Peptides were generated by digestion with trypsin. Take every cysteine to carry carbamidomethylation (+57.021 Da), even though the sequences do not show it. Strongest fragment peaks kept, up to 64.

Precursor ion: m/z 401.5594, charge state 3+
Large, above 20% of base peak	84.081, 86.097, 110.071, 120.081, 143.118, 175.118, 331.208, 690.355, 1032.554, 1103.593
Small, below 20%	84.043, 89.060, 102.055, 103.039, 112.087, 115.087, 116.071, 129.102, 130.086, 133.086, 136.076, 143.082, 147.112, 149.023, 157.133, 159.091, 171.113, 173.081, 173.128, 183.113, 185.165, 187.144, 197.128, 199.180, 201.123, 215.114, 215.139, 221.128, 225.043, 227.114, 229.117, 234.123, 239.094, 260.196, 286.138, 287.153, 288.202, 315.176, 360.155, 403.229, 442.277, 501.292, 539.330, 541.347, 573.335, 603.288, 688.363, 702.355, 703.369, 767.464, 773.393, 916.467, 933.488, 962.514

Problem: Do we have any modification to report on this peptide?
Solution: No, none.

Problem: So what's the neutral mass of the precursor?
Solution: That works out to 1201.656 Da: (m/z − 1.00728) × 3.

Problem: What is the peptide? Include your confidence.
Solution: VAVSRPFDVGR [99%]

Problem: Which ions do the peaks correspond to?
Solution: 1103.593 (y10+); 175.118 (y1+); 331.208 (y3+); 120.081 (imm(F)); 143.118 (a2+); 690.355 (y6+); 1032.554 (y9+); 171.113 (b2+); 933.488 (y8+); 112.087 (imm(R-NH3)); 916.467 (y8-NH3+); 215.114 (y2-NH3+); 360.155 (int. PFD)

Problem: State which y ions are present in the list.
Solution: y1, y3, y6, y8, y9 and y10.

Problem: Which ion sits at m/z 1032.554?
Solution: What appears at m/z 1032.554 is y9+, namely the last 9 residues (VSRPFDVGR), charge 1+.

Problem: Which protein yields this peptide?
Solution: Putative elongation factor-1 beta,delta (A0A3Q0KBP0), residues 63 to 73.